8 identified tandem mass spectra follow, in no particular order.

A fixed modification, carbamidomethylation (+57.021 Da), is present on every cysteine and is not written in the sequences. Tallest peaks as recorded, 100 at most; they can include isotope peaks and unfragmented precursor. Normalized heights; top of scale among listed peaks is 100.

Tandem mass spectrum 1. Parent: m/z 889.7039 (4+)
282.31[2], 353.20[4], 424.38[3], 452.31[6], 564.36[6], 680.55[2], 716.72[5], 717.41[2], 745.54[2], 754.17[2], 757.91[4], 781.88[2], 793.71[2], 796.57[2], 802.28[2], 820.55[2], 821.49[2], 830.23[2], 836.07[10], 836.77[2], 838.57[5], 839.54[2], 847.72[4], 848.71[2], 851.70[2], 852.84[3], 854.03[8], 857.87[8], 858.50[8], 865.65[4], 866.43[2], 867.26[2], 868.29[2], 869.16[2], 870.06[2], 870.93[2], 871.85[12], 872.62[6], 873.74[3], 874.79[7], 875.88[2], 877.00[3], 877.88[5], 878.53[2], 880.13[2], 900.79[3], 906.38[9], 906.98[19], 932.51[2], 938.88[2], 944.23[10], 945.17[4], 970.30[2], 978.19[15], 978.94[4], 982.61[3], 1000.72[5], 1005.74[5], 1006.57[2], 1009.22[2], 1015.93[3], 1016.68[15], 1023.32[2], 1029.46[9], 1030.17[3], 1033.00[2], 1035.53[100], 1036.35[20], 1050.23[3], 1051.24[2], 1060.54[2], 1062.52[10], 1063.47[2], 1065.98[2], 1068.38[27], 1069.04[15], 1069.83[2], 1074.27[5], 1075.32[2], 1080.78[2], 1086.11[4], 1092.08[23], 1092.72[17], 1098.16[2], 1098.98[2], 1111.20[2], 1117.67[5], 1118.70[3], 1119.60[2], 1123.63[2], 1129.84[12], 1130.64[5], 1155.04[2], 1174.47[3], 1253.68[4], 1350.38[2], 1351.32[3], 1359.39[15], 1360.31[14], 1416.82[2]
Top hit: APIAVGDTLPDGTLSHFDSNDALQHVSIHSLAAGK with an M+1 precursor (95%)
Peak identities: 353.20 is b4 | 452.31 is b5 | 836.07 is y24^3 | 838.57 is b9 | 839.54 is b9 M+1 | 944.23 is y27^3 | 978.19 is y28^3 | 982.61 is y10 | 1005.74 is y19^2 | 1035.53 is y30^3 | 1062.52 is b21^2 | 1068.38 is y31^3 | 1074.27 is y20^2 | 1092.08 is y32^3 | 1098.16 is b22^2 | 1117.67 is y21^2 | 1129.84 is y33^3 | 1359.39 is y26^2

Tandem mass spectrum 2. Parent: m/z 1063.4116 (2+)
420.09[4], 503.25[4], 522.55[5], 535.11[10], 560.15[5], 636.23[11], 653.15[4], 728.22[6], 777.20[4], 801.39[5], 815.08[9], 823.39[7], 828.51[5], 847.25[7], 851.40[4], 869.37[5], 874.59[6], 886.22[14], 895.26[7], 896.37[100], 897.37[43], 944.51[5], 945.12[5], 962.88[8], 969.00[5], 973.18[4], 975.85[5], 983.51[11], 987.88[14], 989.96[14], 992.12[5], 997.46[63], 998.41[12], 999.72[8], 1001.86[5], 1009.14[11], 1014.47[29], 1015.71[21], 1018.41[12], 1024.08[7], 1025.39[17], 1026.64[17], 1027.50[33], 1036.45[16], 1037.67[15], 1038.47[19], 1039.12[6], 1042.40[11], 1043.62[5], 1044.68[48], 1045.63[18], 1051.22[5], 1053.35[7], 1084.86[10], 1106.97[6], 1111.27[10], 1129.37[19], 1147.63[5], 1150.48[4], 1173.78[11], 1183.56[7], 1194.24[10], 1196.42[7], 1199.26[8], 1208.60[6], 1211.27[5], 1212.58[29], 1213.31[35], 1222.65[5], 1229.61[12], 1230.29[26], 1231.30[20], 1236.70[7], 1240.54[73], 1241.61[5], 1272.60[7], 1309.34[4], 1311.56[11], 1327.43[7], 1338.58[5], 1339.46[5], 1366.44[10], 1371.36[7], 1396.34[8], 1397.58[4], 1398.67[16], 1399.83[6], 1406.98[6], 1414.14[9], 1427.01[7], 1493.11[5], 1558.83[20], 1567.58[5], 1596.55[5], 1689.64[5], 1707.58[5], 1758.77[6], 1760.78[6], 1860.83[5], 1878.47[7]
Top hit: SDYDSCSAGN[Deamidated]ATPYTDGDTK (95%)
Peak identities: 420.09 is y4 | 535.11 is y5 | 636.23 is y6 | 728.22 is b6 | 815.08 is b7 | 823.39 is y16^2 | 886.22 is b8 | 896.37 is y8 | 897.37 is y8 M+1 | 962.88 is y18^2 | 997.46 is y9 | 998.41 is y9 M+1 | 1111.27 is b11-H2O | 1129.37 is b11 | 1183.56 is y11 | 1212.58 is b12-H2O | 1213.31 is b12-NH3 | 1222.65 is y12-H2O | 1230.29 is b12 | 1231.30 is b12 M+1 | 1240.54 is y12 | 1241.61 is y12 M+1 | 1309.34 is b13-H2O | 1311.56 is y13 | 1327.43 is b13 | 1398.67 is y14 | 1399.83 is y14 M+1 | 1558.83 is y15 | 1689.64 is b16-NH3 | 1760.78 is y17 | 1878.47 is b18

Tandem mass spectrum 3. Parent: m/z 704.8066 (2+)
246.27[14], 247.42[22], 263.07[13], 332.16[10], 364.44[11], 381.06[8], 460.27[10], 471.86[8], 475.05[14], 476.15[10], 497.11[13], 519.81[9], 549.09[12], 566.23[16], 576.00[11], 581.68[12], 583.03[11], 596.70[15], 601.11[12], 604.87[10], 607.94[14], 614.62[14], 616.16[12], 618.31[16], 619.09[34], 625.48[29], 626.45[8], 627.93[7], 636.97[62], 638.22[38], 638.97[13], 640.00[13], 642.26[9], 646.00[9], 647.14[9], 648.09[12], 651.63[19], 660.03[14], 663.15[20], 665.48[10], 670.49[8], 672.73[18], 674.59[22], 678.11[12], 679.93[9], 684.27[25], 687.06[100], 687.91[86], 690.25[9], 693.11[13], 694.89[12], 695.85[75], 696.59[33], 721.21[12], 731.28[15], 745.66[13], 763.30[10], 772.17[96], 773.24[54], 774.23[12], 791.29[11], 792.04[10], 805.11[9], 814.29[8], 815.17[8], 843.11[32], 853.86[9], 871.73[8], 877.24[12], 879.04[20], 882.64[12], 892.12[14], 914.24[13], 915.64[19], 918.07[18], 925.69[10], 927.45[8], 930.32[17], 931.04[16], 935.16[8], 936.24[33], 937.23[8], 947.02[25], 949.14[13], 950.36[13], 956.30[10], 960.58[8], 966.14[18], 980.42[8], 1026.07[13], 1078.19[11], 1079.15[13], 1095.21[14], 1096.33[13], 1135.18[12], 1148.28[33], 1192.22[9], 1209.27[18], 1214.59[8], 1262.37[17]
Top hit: SEDFSAPSQFFF (99%)
Peak identities: 619.09 is b6-H2O | 636.97 is b6 | 695.85 is precursor-H2O^2 | 696.59 is precursor-NH3^2 | 772.17 is y6 | 773.24 is y6 M+1 | 843.11 is y7 | 930.32 is y8 | 949.14 is b9 | 1078.19 is b10-H2O | 1079.15 is b10-NH3 | 1192.22 is y10

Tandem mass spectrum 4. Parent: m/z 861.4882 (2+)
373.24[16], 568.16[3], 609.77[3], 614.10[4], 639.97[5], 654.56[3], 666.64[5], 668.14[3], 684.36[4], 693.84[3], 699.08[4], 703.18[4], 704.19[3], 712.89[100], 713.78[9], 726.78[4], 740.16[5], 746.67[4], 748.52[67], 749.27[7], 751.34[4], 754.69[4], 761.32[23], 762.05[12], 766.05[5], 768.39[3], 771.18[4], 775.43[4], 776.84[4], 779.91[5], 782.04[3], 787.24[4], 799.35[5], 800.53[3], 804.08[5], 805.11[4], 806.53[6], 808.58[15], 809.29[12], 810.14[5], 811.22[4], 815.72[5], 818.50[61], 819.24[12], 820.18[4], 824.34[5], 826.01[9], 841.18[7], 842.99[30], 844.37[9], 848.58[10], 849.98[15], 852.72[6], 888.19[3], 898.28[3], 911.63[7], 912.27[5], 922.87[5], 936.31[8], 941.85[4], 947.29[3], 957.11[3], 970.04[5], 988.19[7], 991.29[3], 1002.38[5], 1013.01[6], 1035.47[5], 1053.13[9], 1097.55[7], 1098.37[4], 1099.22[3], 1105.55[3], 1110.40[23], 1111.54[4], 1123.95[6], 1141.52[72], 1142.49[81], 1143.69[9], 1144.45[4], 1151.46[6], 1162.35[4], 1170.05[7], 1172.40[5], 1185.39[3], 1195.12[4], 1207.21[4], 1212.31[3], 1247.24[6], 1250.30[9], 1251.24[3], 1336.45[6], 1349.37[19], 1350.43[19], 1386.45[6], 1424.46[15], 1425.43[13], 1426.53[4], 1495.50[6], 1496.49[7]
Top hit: LIAPDGGSLVDLVVPEK (95%)
Peak identities: 712.89 is y14^2 | 748.52 is y15^2 | 799.35 is y7 | 800.53 is y7 M+1 | 898.28 is y8 | 1151.46 is b12 | 1212.31 is y12 | 1250.30 is b13 | 1251.24 is b13 M+1 | 1349.37 is b14 | 1350.43 is b14 M+1 | 1424.46 is y14 | 1425.43 is y14 M+1 | 1495.50 is y15

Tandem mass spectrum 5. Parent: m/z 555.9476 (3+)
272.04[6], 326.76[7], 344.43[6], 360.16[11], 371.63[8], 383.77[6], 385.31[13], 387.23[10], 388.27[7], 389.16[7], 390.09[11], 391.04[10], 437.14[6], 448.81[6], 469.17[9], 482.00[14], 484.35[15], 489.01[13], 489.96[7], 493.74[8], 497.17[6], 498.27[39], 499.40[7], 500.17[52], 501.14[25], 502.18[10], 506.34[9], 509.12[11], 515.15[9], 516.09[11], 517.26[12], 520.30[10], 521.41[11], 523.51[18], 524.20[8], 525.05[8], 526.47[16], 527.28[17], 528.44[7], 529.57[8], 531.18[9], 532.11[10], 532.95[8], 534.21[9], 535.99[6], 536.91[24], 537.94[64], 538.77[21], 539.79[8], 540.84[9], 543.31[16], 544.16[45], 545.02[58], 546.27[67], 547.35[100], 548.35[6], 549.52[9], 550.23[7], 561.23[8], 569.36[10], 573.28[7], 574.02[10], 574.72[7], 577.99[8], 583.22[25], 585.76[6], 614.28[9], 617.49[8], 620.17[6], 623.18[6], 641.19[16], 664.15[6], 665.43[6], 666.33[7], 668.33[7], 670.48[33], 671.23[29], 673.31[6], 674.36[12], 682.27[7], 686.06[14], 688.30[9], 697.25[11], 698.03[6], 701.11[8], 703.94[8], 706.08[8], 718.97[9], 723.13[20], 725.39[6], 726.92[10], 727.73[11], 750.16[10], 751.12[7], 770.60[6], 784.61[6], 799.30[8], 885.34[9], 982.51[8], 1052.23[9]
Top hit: APSHASISDEGIDLPR with an M+1 precursor (99%)
Peak identities: 385.31 is y3 | 498.27 is b10^2 | 500.17 is y4 | 641.19 is b13^2 | 670.48 is y6

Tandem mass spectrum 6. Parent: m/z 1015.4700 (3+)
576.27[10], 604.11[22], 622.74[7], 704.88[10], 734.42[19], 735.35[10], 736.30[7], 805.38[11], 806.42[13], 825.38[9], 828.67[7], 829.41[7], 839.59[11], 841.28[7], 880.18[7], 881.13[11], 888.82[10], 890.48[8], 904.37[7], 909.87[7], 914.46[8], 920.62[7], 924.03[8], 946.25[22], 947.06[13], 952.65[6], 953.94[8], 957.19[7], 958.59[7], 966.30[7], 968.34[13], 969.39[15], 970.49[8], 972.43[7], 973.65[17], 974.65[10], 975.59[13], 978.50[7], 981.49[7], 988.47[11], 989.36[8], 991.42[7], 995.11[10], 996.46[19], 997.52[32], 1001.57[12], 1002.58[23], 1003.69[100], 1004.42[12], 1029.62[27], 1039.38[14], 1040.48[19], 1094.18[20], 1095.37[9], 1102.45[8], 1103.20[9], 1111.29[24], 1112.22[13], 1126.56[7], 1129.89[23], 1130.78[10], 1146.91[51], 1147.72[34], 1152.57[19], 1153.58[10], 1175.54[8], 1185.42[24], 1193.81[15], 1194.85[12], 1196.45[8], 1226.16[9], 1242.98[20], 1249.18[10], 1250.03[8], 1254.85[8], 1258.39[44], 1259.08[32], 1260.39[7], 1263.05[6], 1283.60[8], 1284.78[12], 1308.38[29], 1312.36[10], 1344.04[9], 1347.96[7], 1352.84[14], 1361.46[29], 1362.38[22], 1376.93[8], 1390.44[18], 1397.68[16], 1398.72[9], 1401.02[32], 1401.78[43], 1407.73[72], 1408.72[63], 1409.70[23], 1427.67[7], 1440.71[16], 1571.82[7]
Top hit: IEDAVEEAIQWLDHNQLAEADEFDDK with an M+1 precursor (95%)
Peak identities: 825.38 is b14^2 | 829.41 is a8 | 968.34 is y8 | 973.65 is y16^2 | 1039.38 is y9 | 1094.18 is y18^2 or b19-H2O^2 | 1103.20 is b19^2 | 1152.57 is y10 | 1153.58 is y10 M+1 | 1258.39 is y21^2 | 1284.78 is b11 | 1308.38 is y22^2 | 1344.04 is y23^2 | 1397.68 is b12 | 1398.72 is b12 M+1 | 1401.02 is y24^2

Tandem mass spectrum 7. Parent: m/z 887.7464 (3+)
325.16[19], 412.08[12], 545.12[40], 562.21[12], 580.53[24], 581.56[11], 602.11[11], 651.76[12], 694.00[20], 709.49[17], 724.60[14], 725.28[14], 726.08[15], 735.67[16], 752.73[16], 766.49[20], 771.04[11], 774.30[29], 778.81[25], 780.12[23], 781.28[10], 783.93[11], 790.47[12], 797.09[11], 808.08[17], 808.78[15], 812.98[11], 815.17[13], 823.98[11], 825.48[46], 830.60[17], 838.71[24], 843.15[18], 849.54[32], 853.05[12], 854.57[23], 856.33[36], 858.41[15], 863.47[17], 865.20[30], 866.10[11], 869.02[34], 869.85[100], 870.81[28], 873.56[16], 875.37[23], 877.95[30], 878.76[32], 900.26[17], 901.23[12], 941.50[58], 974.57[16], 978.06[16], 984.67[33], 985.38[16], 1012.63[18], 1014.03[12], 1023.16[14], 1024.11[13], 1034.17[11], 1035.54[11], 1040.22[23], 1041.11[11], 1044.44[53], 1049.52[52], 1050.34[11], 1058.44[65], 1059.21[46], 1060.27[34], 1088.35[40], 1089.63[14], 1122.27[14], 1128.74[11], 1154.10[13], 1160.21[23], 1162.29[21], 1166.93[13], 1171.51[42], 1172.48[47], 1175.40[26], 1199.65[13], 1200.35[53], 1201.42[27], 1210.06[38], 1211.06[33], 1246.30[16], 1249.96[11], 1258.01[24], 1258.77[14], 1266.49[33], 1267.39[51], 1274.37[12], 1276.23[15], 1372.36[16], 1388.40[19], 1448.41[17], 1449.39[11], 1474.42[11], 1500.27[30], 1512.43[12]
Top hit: KLEDSPLDDSSSLLHEDSFPEGKD with an M+1 precursor (99%)
Peak identities: 545.12 is y5 | 694.00 is y12^2 | 766.49 is b7-NH3 | 941.50 is b17^2 | 1044.44 is y19^2 | 1049.52 is b19-H2O^2 | 1058.44 is b19^2 | 1088.35 is y20^2 | 1171.51 is b21^2 | 1200.35 is b22^2 | 1210.06 is y22^2 | 1266.49 is y23^2

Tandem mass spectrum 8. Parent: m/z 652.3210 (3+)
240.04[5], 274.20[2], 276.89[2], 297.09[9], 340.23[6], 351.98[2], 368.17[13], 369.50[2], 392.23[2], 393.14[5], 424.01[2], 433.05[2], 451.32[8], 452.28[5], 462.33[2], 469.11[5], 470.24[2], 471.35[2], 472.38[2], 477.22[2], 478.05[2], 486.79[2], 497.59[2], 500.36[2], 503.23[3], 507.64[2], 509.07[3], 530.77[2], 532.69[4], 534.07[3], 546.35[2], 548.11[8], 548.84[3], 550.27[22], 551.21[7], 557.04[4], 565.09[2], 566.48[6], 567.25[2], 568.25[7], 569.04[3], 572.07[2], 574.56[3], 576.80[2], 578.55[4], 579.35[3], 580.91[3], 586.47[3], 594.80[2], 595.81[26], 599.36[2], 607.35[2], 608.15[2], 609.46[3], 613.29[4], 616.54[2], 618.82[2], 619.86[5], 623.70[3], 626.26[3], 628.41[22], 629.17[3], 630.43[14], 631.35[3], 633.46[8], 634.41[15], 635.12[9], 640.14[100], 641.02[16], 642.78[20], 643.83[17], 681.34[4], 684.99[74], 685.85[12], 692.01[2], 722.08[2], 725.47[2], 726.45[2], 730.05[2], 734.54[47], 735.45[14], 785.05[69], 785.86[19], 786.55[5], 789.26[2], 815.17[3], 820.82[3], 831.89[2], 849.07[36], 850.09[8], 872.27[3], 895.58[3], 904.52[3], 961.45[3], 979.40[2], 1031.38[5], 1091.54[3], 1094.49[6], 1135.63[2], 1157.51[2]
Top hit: EQGATVLCGGSRPDHLEK with an M+1 precursor (99%)
Peak identities: 297.09 is b3-H2O | 368.17 is b4-H2O | 548.11 is y10^2 | 568.25 is b6-H2O | 628.41 is y11^2 | 681.34 is b7-H2O | 684.99 is y12^2 | 734.54 is y13^2 | 785.05 is y14^2 | 849.07 is y16^2

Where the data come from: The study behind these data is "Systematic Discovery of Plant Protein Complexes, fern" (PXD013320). Sampled organism(s): Ceratopteris richardii. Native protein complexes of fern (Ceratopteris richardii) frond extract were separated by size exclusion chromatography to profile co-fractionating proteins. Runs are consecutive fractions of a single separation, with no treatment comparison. Digestion: trypsin. Acquisition instrument: Orbitrap Fusion. Fragments were measured at unit resolution, so match them within 0.5 m/z.